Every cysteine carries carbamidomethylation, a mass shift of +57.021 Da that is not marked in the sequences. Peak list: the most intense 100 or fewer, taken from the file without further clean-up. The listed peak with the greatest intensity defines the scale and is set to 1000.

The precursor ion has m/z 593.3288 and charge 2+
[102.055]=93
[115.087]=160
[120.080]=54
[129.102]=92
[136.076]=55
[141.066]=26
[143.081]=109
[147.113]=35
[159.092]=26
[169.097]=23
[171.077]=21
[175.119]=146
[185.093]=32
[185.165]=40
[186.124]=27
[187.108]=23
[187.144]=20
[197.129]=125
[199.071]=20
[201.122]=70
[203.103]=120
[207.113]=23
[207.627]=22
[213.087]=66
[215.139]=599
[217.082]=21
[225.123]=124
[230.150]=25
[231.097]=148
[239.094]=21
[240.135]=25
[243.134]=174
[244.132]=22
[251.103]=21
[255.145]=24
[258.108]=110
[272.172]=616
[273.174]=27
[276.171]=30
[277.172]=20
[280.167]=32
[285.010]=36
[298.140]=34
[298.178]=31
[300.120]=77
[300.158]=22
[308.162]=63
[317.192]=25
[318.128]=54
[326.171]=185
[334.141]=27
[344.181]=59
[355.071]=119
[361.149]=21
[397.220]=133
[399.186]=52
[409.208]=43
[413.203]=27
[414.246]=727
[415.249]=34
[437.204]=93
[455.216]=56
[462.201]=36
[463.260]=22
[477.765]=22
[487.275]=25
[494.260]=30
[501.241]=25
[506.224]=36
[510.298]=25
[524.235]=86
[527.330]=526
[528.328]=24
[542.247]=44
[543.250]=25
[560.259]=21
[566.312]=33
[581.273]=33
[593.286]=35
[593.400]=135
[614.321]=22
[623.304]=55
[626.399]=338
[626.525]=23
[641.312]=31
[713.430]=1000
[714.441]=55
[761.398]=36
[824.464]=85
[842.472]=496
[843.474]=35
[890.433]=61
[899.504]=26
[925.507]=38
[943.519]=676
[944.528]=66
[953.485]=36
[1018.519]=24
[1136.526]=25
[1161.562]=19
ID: ELTESVLPAAR (secure, 99%)
Modified residues: none
Molecular formula: C51H88N14O18
Calculated mass: 1184.6401 Da
Mass error: +2.5 ppm
Matched intensity: 68%
Protein: Cytochrome b-c1 complex subunit 2, mitochondrial (QCR2, P07257)
Position in protein: 118-128
Taxon: Saccharomyces cerevisiae
Observed mass: 1184.643 Da
Stretches of unproven order: E1-L2
Fragment assignments: 102.055 a1, 115.087 AA-CO internal, 143.081 AA internal, 169.097 PA internal, 175.119 y1, 187.108 SV internal, 199.071 ES-H2O internal, 203.103 TE-CO internal, 213.087 TE-H2O internal, 215.139 a2, 217.082 ES internal, 225.123 b2-H2O, 231.097 TE internal, 240.135 PAA internal, 243.134 b2, 300.120 TES-H2O internal, 317.192 y3, 318.128 TES internal, 326.171 b3-H2O, 344.181 b3, 397.220 y4-NH3, 414.246 y4, 415.249 y4 M+1, 455.216 b4-H2O, 463.260 y9-H2O++, 510.298 y5-NH3, 527.330 y5, 542.247 b5-H2O, 543.250 b5-H2O M+1, 560.259 b5, 626.399 y6, 641.312 b6-H2O, 713.430 y7, 824.464 y8-H2O, 842.472 y8, 843.474 y8 M+1, 925.507 y9-H2O, 943.519 y9, 944.528 y9 M+1

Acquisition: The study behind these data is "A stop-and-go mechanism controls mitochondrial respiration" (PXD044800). This sample is of Saccharomyces cerevisiae origin. Recorded for this sample: material: mitochondria. Enzymatic digestion was performed using trypsin. The instrument in this experiment was Orbitrap Exploris 480.